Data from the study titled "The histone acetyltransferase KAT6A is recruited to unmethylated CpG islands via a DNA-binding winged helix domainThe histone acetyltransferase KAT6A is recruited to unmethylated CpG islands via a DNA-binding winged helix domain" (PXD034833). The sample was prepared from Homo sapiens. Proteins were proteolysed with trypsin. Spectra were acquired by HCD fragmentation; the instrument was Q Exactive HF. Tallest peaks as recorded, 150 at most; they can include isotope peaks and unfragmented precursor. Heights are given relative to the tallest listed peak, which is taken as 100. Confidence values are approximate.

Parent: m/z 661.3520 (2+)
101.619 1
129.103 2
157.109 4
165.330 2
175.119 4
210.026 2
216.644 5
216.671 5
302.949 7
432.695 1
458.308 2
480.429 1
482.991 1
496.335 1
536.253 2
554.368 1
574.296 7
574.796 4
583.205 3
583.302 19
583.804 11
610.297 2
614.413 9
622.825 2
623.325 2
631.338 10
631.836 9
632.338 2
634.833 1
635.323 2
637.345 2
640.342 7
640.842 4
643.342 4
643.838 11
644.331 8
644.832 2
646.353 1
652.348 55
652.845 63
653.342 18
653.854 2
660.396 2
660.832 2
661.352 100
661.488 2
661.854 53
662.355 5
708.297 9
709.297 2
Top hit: RYSEGDRAVLR [99%]
Chemical formula: C55H92N20O18
Calculated mass: 1320.6898 Da
Bonds covered: 5 of 10
Protein: Histone acetyltransferase KAT6A (KAT6A, Q92794)
Species: Homo sapiens
Order taken from the database: Y2-E4, G5-D6, A8-L10
Ions assigned: y1 (175.119), y4 (458.308), y5 (614.413), y10 2+ (583.302), b4 (536.253), b6 (708.297), b7 2+ (432.695), b10 2+ (574.296), y1-H2O (157.109), p-H2O 2+ (652.348), p-NH3 2+ (652.845), p 2+ (661.352), b10 2+ iso1 (574.796), y10 2+ iso1 (583.804), p-NH3 2+ iso1 (653.342), p 2+ iso1 (661.854), p 2+ iso2 (662.355), b6 iso1 (709.297)